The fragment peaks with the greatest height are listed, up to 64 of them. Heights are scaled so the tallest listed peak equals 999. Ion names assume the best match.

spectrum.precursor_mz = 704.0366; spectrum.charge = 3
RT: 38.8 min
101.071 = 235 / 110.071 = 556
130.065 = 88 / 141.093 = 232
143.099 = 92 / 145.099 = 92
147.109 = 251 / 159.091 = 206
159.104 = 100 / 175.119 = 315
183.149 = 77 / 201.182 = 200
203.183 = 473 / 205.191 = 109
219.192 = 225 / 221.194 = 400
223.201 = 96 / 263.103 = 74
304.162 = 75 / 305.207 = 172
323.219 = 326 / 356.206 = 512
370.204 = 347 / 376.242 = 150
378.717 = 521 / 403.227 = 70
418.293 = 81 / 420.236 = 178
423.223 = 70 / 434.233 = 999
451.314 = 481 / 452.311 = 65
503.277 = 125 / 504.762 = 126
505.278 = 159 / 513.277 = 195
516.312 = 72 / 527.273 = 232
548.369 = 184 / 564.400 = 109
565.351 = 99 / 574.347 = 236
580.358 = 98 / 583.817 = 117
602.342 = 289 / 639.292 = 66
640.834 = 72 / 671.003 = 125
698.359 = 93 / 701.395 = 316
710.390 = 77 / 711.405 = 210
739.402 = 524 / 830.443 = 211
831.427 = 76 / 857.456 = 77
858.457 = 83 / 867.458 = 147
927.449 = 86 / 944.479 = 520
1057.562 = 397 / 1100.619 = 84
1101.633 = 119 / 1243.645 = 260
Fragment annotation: 434.233 [b5^2]; 110.071 [H immonium]; 739.402 [b4]; 944.479 [y8]; 1057.562 [y9]; 370.204 [b4^2]; 701.395 [y6]; 175.119 [y1]; 602.342 [b3]; 1243.645 [y10]; 574.347 [a3]; 101.071 [Q immonium]; 527.273 [b6^2]; 830.443 [y7]; 711.405 [a4]; 159.091 [W immonium]; 867.458 [b5]; 503.277 [b2]; 583.817 [b7^2]; 698.359 [prec-17^3]; 927.449 [y8-17]; 304.162 [y2]; 640.834 [b8^2]; 516.312 [y4]; 403.227 [y3]
Best match: (itraq8)-Q(-nh3)SVHQWLNEGQLVER [moderate]
Neutral mass: 2109.088 Da

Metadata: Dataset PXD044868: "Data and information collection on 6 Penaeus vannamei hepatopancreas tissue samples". The sample was prepared from Penaeus vannamei. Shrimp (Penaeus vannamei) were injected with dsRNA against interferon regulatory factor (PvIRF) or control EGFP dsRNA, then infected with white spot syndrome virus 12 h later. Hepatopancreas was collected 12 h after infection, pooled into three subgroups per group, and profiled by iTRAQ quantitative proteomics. Sample conditions: material: hepatopancreas; treatment: white spot syndrome virus infection; time: 12 h post infection. Digestion protease: trypsin. Spectra from Q Exactive HF.